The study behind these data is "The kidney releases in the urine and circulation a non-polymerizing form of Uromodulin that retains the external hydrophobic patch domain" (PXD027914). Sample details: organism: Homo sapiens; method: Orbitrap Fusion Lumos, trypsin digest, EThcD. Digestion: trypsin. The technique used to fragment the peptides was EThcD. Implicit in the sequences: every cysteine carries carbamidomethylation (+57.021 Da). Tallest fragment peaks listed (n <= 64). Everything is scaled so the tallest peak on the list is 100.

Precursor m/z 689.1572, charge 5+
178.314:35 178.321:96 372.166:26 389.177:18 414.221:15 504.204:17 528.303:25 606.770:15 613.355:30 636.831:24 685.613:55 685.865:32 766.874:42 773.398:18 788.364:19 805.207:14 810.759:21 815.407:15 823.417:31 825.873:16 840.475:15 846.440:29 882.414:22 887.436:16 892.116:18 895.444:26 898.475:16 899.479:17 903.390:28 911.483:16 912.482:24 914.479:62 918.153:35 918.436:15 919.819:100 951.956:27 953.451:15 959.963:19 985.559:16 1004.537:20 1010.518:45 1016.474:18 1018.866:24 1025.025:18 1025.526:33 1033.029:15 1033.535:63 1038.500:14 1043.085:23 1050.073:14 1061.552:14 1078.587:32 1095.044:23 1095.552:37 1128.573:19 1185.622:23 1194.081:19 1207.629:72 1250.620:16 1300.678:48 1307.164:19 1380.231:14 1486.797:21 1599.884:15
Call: NEQDAGRDTAHFGPHLAALGLKLDELLEGPTR
Est. probability: 0.99
PTMs: none
Precursor mass error: +1.7 ppm
Matched intensity: 23%
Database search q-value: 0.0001
Observed mass: 3440.750 Da
Ion assignments: 389.177 -> c3, 414.221 -> z4, 504.204 -> c4, 606.770 -> c11^2, 788.364 -> c7, 810.759 -> c23^3, 825.873 -> c15^2, 840.475 -> z16^2, 882.414 -> c16^2, 892.116 -> c25^3, 898.475 -> z8, 899.479 -> z8+H, 903.390 -> c8, 953.451 -> c18^2, 1010.518 -> c28^3, 1018.866 -> z29^3, 1038.500 -> c20^2, 1061.552 -> z30^3, 1095.044 -> c21^2, 1095.552 -> c31^3